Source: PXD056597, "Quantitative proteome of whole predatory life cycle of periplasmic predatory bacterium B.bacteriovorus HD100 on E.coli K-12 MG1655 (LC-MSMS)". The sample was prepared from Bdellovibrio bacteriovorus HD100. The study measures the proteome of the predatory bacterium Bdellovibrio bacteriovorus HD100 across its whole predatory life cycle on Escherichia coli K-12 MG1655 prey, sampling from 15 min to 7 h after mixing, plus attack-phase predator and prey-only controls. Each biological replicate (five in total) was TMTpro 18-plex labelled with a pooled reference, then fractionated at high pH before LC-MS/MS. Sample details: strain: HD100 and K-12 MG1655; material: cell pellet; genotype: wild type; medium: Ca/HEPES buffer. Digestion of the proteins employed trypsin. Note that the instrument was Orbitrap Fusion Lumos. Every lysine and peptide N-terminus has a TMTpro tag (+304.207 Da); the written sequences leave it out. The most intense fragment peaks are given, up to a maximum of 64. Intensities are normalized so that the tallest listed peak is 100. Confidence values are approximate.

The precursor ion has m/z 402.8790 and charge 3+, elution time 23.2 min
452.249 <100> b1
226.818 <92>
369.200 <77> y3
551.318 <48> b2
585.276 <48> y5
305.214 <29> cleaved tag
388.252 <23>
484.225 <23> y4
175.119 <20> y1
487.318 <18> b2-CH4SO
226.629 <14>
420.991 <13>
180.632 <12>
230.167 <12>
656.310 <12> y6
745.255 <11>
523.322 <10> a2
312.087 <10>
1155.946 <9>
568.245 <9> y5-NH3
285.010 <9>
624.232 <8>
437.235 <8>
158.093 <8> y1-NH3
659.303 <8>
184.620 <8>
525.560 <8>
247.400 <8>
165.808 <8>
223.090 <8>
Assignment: M[+15.9949]VATDGHR, 0.99
Chemical formula: C43[13C]7H84N14[15N]2O16S
Monoisotopic mass: 1205.6147 Da
Precursor error: +0.4 ppm
Intensity explained: 60%
From protein: Beta sliding clamp (dnaN, Q6MRS0)
Location: 169-176
Species: Bdellovibrio bacteriovorus
Precursor neutral mass: 1205.615 Da
Residues the ladder does not order: G6-H7